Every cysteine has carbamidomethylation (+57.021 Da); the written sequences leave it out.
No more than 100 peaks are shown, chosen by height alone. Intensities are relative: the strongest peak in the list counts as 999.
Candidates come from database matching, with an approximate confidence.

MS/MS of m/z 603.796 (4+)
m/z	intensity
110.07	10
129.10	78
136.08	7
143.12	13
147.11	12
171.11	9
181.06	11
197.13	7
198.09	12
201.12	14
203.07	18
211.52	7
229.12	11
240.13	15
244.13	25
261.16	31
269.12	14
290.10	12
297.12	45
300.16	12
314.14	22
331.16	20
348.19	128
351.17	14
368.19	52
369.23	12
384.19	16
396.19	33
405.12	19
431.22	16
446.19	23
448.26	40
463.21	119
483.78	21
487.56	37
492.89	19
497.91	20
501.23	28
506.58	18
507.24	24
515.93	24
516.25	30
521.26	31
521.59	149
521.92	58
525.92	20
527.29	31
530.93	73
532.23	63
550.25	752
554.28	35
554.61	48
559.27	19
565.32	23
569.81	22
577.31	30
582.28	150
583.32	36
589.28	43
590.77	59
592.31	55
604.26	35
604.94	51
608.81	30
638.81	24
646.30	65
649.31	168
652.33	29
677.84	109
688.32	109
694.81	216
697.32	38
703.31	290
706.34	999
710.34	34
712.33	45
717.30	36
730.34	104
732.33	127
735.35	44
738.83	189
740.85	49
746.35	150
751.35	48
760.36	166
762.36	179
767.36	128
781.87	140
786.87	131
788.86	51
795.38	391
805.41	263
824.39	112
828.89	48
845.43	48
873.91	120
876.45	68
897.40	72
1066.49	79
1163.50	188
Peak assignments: 110.07: immonium H, 129.10: y1-H2O, 143.12: internal-AV-CO, 147.11: y1, 171.11: internal-AV, 201.12: internal-VE-CO, 203.07: internal-SD, 229.12: internal-VE, 244.13: y2-NH3, 261.16: y2, 290.10: internal-SDS, 297.12: b3-NH3, 300.16: internal-AVE, 314.14: b3, 331.16: y3-NH3, 348.19: y3, 384.19: b7-H2O^2, 396.19: b4-NH3, 446.19: y4-NH3, 463.21: y4, 532.23: y5-H2O, 550.25: y5, 590.77: b10^2, 646.30: b11-NH3^2, 649.31: y6, 688.32: y7-H2O, 703.31: b12-H2O^2, 706.34: y7, 712.33: b12^2, 760.36: b13-NH3^2, 767.36: b7-H2O, 795.38: b14-H2O^2, 805.41: y8, 873.91: b16-NH3^2, 876.45: y9, 897.40: b8-NH3, 1163.50: b10-NH3
Leading candidate: QNAVEKDEEHKDIAVGVSDSNK
ID confidence: 99%
PTMs: none
Intensity explained: 58%
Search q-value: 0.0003
Protein: C2H2-type domain-containing protein (PPAR00522_LOCUS6609, A0A6U0V2M0)
Position in protein: 486-507
Measured neutral mass: 2411.155 Da
Stretches of unproven order: Q1-A3, V4-H10, K11-D12

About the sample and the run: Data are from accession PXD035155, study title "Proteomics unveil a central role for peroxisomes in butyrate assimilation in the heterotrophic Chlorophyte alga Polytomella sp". Organism(s): Polytomella sp. SAG 198.80. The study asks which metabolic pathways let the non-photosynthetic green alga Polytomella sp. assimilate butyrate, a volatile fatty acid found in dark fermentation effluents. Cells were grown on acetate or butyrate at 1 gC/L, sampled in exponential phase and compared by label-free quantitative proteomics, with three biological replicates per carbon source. Recorded for this sample: strain: SAG 198.80; material: cells; medium: HBP medium with butyrate (1 gC/L); time: exponential growth phase. Protease: trypsin. The instrument was Q Exactive HF.